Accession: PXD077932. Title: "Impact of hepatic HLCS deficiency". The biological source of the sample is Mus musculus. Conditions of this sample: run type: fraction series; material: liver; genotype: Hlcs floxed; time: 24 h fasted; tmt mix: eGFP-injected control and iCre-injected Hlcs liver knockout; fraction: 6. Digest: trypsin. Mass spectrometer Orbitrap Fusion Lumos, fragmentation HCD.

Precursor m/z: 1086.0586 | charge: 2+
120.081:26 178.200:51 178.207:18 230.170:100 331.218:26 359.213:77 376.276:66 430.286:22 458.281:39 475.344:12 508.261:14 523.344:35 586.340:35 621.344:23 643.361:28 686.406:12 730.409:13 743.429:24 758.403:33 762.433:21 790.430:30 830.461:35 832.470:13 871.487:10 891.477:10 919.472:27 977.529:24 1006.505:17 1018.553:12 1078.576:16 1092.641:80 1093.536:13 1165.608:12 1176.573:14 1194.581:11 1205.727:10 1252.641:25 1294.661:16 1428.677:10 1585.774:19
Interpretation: (tmt)-EVQGFESSTFSGYFK(tmt) - secure
Modifications: a TMT 6/10/11-plex tag on the N-terminus and a TMT 6/10/11-plex tag on K15
Molecular formula: C95[13C]8H149N19[15N]2O30
Protein match: Gelsolin (Gsn, P13020)
Observed mass: 2170.103 Da
Residues the ladder does not order: none
Fragment annotation:
m/z 230.170: cleaved tag
m/z 359.213: b(1)
m/z 376.276: y(1)
m/z 458.281: b(2)
m/z 830.461: y(5)
m/z 586.340: b(3)
m/z 523.344: y(2)
m/z 790.430: b(5)
m/z 643.361: b(4)
m/z 919.472: b(6)
m/z 331.218: a(1)
m/z 120.081: imm(F)
m/z 1252.641: y(9)
m/z 977.529: y(6)
m/z 743.429: y(4)
m/z 430.286: a(2)
m/z 762.433: a(5)
m/z 1585.774: y(12)
m/z 1006.505: b(7)
m/z 1078.576: y(7)
m/z 1176.573: b(9)-H2O
m/z 1093.536: b(8)
m/z 1165.608: y(8)
m/z 686.406: y(3)
m/z 1194.581: b(9)
m/z 891.477: a(6)
m/z 1428.677: b(11)